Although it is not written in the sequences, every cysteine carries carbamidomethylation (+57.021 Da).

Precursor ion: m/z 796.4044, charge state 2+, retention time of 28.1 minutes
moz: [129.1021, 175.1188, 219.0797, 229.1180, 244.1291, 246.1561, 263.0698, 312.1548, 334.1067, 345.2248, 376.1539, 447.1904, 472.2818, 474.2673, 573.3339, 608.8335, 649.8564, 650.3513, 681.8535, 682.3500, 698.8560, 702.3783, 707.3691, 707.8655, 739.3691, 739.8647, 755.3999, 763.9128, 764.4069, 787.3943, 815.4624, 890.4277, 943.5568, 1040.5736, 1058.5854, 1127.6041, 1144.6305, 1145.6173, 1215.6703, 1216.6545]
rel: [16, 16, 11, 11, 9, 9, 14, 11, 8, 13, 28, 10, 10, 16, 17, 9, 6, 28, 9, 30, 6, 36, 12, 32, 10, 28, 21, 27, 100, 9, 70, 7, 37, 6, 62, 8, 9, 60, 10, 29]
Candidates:
1. IDM(+15.99)ASN(+0.98)KIEVEVAR - 0.99
Modified residues: oxidation on M3 and deamidation on N6
Calculated monoisotopic mass: 1590.7923 Da
Bond coverage: 13 of 13
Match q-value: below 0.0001
From protein: Sec translocon accessory complex subunit YajC (yajC, A0A0S3UIT5)
Location: 73-86
Taxon: Prevotella intermedia
Neutral mass: 1590.794 Da
Assigned peaks:
mz,ion
175.1188,y1+
219.0797,internal M(+15.99)A
229.1180,b2+
244.1291,internal N(+0.98)K
246.1561,y2+
263.0698,internal DM(+15.99)
312.1548,b3-CH4SO+
334.1067,internal DM(+15.99)A
345.2248,y3+
376.1539,b3+
447.1904,b4+
472.2818,y8++
474.2673,y4+
573.3339,y5+
608.8335,y11++
650.3513,y12-CH4SO++
682.3500,y12++
702.3783,y6+
707.8655,y13-CH4SO++
739.8647,y13++
764.4069,prec-CH4SO++
787.3943,prec-H2O++
815.4624,y7+
890.4277,b8+
943.5568,y8+
1040.5736,y9-H2O+
1058.5854,y9+
1127.6041,y10-H2O+
1145.6173,y10+
1216.6545,y11+

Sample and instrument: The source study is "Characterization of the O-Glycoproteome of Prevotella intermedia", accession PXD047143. The biological material was derived from Prevotella intermedia ATCC 25611 = DSM 20706. Cleavage enzyme: trypsin. Instrument used: Orbitrap Fusion Lumos.